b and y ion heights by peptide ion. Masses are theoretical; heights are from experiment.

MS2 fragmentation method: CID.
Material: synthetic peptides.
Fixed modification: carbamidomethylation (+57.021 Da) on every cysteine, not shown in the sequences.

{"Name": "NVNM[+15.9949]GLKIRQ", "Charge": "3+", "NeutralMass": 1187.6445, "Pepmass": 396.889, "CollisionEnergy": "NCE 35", "peaks": {"147.08": [1, "y1"],"152.09": [1, "y2++"],"214.12": [7, "b2"],"272.68": [1, "y4++"],"303.18": [1, "y2"],"328.16": [1, "b3"],"329.22": [1, "y5++"],"357.73": [2, "y6++"],"416.26": [1, "y3"],"431.25": [3, "y7++"],"443.74": [1, "b8++"],"475.20": [1, "b4"],"488.27": [100, "y8++"],"521.79": [2, "b9++"],"532.22": [1, "b5"],"537.81": [6, "y9++"],"645.30": [1, "b6"],"657.44": [1, "y5"],"714.46": [1, "y6"],"773.40": [1, "b7"],"886.48": [1, "b8"]}}

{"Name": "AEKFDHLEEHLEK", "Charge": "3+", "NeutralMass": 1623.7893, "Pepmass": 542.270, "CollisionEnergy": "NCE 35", "peaks": {"165.09": [1, "b3++"],"195.12": [1, "y3++"],"201.09": [13, "b2"],"263.65": [2, "y4++"],"276.16": [8, "y2"],"296.14": [1, "b5++"],"328.17": [1, "y5++"],"329.18": [2, "b3"],"364.67": [24, "b6++"],"389.24": [9, "y3"],"392.70": [1, "y6++"],"421.21": [22, "b7++"],"449.24": [37, "y7++"],"476.25": [50, "b4"],"485.74": [8, "b8++"],"517.77": [30, "y8++"],"526.30": [14, "y4"],"550.26": [4, "b9++"],"575.28": [9, "y9++"],"591.28": [17, "b5"],"618.79": [17, "b10++"],"648.81": [49, "y10++"],"655.34": [22, "y5"],"675.33": [35, "b11++"],"712.86": [92, "y11++"],"728.34": [32, "b6"],"739.85": [100, "b12++"],"777.38": [12, "y12++"],"784.38": [52, "y6"],"841.42": [3, "b7"],"897.47": [20, "y7"],"970.46": [2, "b8"],"1034.53": [3, "y8"],"1099.51": [2, "b9"],"1149.55": [3, "y9"],"1236.56": [1, "b10"],"1296.62": [1, "y10"]}}

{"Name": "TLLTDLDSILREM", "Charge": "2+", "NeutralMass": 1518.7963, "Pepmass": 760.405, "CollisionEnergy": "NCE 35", "peaks": {"215.14": [5, "b2"],"279.10": [5, "y2"],"328.22": [6, "b3"],"429.27": [13, "b4"],"432.22": [5, "y7++"],"435.20": [30, "y3"],"544.30": [20, "b5"],"546.27": [5, "y9++"],"548.29": [25, "y4"],"596.80": [18, "y10++"],"621.36": [20, "b11++"],"653.34": [51, "y11++"],"657.38": [30, "b6"],"661.37": [37, "y5"],"685.88": [100, "b12++"],"709.88": [10, "y12++"],"748.40": [19, "y6"],"772.41": [6, "b7"],"859.44": [5, "b8"],"863.43": [71, "y7"],"972.52": [11, "b9"],"976.51": [33, "y8"],"1085.61": [11, "b10"],"1091.54": [23, "y9"],"1192.59": [35, "y10"],"1241.71": [29, "b11"],"1305.67": [13, "y11"],"1370.75": [1, "b12"]}}

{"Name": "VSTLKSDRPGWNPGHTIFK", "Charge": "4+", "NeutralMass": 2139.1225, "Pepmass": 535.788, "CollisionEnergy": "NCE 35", "peaks": {"187.11": [5, "b2"],"204.14": [1, "y3++"],"265.17": [1, "b5++"],"267.15": [2, "y7+++"],"288.16": [3, "b3"],"294.18": [8, "y2"],"296.50": [1, "b8+++"],"308.69": [1, "b6++"],"323.19": [10, "y5++"],"347.86": [2, "b10+++"],"366.20": [1, "b7++"],"367.19": [1, "y9+++"],"386.20": [2, "y10+++"],"400.23": [26, "y7++"],"401.24": [4, "b4"],"407.27": [10, "y3"],"418.55": [3, "y11+++"],"444.25": [13, "b8++"],"447.90": [7, "b12+++"],"480.25": [17, "b13+++"],"492.78": [7, "b9++"],"499.26": [14, "b14+++"],"508.31": [31, "y4"],"521.29": [14, "b10++"],"529.33": [30, "b5"],"537.94": [1, "y14+++"],"544.95": [14, "b15+++"],"550.29": [3, "y9++"],"578.63": [35, "b16+++"],"578.80": [35, "y10++"],"580.64": [36, "y15+++"],"614.33": [5, "b11++"],"616.32": [21, "b17+++"],"616.37": [21, "b6"],"618.33": [29, "y16+++"],"627.32": [26, "y11++"],"645.37": [28, "y5"],"652.01": [81, "y17+++"],"665.35": [39, "b18+++"],"671.35": [100, "b12++"],"702.39": [11, "y6"],"705.38": [4, "y12++"],"719.88": [5, "b13++"],"731.39": [5, "b7"],"748.39": [26, "b14++"],"799.45": [12, "y7"],"806.40": [16, "y14++"],"816.92": [5, "b15++"],"867.44": [3, "b16++"],"870.45": [5, "y15++"],"887.49": [1, "b8"],"913.49": [1, "y8"],"926.99": [1, "y16++"],"984.55": [1, "b9"],"1021.03": [1, "y18++"],"1041.57": [1, "b10"],"1227.65": [1, "b11"],"1253.64": [1, "y11"],"1495.77": [1, "b14"]}}

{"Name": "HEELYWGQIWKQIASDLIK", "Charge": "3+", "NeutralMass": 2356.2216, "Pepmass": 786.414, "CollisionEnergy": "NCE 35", "peaks": {"244.66": [1, "y4++"],"255.12": [1, "b4++"],"260.20": [2, "y2"],"267.11": [9, "b2"],"288.17": [1, "y5++"],"323.69": [1, "y6++"],"373.28": [9, "y3"],"380.23": [2, "y7++"],"396.15": [4, "b3"],"429.69": [2, "b6++"],"444.26": [1, "y8++"],"458.20": [2, "b7++"],"488.31": [2, "y4"],"508.31": [4, "y9++"],"509.24": [9, "b4"],"522.23": [1, "b8++"],"575.34": [9, "y5"],"578.77": [8, "b9++"],"601.35": [8, "y10++"],"646.38": [19, "y6"],"657.89": [5, "y11++"],"672.30": [25, "b5"],"721.92": [2, "y12++"],"735.86": [3, "b11++"],"750.43": [8, "y13++"],"759.46": [19, "y7"],"799.89": [8, "b12++"],"843.47": [20, "y14++"],"856.43": [12, "b13++"],"858.38": [16, "b6"],"887.52": [32, "y8"],"891.95": [9, "b14++"],"915.40": [6, "b7"],"925.00": [32, "y15++"],"935.47": [3, "b15++"],"981.55": [29, "y16++"],"992.98": [26, "b16++"],"1015.61": [19, "y9"],"1043.46": [24, "b8"],"1046.07": [100, "y17++"],"1049.52": [21, "b17++"],"1106.07": [16, "b18++"],"1110.59": [74, "y18++"],"1156.54": [31, "b9"],"1201.69": [17, "y10"],"1314.78": [5, "y11"],"1342.62": [15, "b10"],"1442.84": [1, "y12"],"1470.72": [4, "b11"],"1499.86": [2, "y13"],"1598.78": [1, "b12"],"1685.94": [1, "y14"],"1711.86": [1, "b13"],"1782.90": [1, "b14"],"1849.00": [1, "y15"],"1962.08": [1, "y16"]}}

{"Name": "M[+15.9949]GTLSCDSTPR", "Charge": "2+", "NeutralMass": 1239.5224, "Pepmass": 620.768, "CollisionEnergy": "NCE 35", "peaks": {"175.12": [1, "y1"],"205.06": [20, "b2"],"272.17": [34, "y2"],"288.14": [15, "y5++"],"306.11": [18, "b3"],"368.16": [1, "y6++"],"373.22": [17, "y3"],"411.67": [2, "y7++"],"419.20": [8, "b4"],"460.25": [23, "y4"],"468.22": [2, "y8++"],"506.23": [8, "b5"],"518.74": [4, "y9++"],"547.25": [1, "y10++"],"575.28": [18, "y5"],"666.26": [2, "b6"],"735.31": [42, "y6"],"781.29": [14, "b7"],"822.34": [100, "y7"],"868.32": [5, "b8"],"935.43": [63, "y8"],"969.37": [13, "b9"],"1036.47": [10, "y9"],"1066.42": [3, "b10"],"1093.49": [3, "y10"]}}

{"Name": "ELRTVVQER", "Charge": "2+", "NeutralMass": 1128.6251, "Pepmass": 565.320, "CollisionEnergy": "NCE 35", "peaks": {"175.12": [6, "y1"],"243.13": [1, "b2"],"266.15": [1, "y4++"],"300.18": [1, "b5++"],"304.16": [2, "y2"],"315.68": [1, "y5++"],"366.21": [1, "y6++"],"399.24": [5, "b3"],"432.22": [8, "y3"],"444.26": [3, "y7++"],"500.80": [100, "y8++"],"531.29": [9, "y4"],"599.35": [2, "b5"],"630.36": [7, "y5"],"698.42": [7, "b6"],"731.40": [13, "y6"],"826.48": [7, "b7"],"887.51": [1, "y7"],"955.52": [15, "b8"],"1000.59": [1, "y8"]}}